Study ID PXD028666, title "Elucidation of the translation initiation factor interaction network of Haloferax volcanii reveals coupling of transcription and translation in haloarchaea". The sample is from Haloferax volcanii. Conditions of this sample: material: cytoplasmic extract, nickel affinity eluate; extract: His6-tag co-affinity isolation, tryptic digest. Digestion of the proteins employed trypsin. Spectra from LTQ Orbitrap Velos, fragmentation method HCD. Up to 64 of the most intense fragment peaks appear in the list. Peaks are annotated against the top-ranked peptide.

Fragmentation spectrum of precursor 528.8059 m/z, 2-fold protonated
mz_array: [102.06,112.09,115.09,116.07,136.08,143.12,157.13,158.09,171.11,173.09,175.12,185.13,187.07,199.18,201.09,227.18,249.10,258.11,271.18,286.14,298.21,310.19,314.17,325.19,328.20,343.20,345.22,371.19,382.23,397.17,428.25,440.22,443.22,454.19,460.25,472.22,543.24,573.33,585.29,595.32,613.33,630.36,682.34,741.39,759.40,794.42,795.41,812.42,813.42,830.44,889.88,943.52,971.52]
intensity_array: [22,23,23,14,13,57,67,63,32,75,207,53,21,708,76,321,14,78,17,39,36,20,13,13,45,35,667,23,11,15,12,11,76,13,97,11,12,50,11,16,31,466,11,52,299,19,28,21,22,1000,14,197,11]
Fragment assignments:
175.12 y1
345.22 y3
460.25 y4
573.33 y5
630.36 y6
759.40 y7
830.44 y8
943.52 y9
227.18 b2
298.21 b3
158.09 y1-NH3
271.18 y2-NH3
328.20 y3-NH3
443.22 y4-NH3
613.33 y6-NH3
741.39 y7-H2O
371.19 y7-H2O^2+
812.42 y8-H2O
813.42 y8-NH3
199.18 a2
143.12 int(GI-CO)
157.13 int(LA-CO)
171.11 int(GI)
173.09 int(AE-CO)
185.13 int(LA)
187.07 int(EG)
201.09 int(AE)
258.11 int(AEG)
286.14 int(GID)
102.06 Imm-E
112.09 Imm-R-NH3
Interpretation: LLAEGIDGLR
Probability: 0.99
Modifications: none
Molecular formula: C46H81N13O15
Monoisotopic mass: 1055.5975 Da
Matched intensity: 94%
Cleavages seen: 8 of 9
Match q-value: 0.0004
Taxon: Haloferax volcanii
Neutral mass: 1055.597 Da
Order not shown by the fragments: G8-L9